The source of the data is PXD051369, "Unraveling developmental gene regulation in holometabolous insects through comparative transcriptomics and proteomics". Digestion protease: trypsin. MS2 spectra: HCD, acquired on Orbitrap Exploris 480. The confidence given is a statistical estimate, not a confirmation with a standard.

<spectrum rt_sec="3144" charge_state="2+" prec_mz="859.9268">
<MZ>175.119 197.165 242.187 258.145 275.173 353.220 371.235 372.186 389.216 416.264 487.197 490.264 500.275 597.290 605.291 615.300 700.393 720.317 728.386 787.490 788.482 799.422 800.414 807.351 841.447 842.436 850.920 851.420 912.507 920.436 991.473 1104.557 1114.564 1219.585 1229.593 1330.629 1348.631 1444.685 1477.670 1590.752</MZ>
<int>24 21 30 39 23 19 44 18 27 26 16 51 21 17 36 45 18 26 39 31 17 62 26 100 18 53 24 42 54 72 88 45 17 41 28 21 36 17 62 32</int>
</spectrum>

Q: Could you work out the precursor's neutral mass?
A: 1717.839 Da, from (m/z − 1.00728) × 2.

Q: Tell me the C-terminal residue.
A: K, lysine.

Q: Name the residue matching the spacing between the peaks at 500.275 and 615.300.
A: The distance between the peaks is 115.025, which fits the residue mass of aspartate (D), 115.027.

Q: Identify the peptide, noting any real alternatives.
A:
- KLEEDLALSDDTNQK (prob. 99%)

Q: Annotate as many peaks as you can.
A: 275.173 (y2 +QK), 389.216 (y3 +N), 490.264 (y4 +T), 605.291 (y5 +D), 720.317 (y6 +D), 807.351 (y7 +S), 920.436 (y8 +L), 991.473 (y9 +A), 1104.557 (y10 +L), 1219.585 (y11 +D), 1348.631 (y12 +E), 1477.670 (y13 +E), 1590.752 (y14 +L), 242.187 (b2 +KL), 500.275 (b4 +EE), 615.300 (b5 +D), 728.386 (b6 +L), 799.422 (b7 +A), 912.507 (b8 +L), 1114.564 (b10 +SD), 1229.593 (b11 +D), 1444.685 (b13 +TN), 258.145 (y2-NH3), 372.186 (y3-NH3), 353.220 (b3-H2O), 597.290 (b5-H2O), 700.393 (a6), 850.920 (parent-H2O^2), 851.420 (parent-NH3^2)

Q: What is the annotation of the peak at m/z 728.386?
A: m/z 728.386 is identified as b6, representing the first 6 residues (KLEEDL), charge 1+.

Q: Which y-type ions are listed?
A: y2, y3, y4, y5, y6, y7, y8, y9, y10, y11, y12, y13 and y14.

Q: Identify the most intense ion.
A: You are looking at y7 at m/z 807.351, which corresponds to the last 7 residues (SDDTNQK), charge 1+.

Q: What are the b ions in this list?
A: b2, b4, b5, b6, b7, b8, b10, b11 and b13.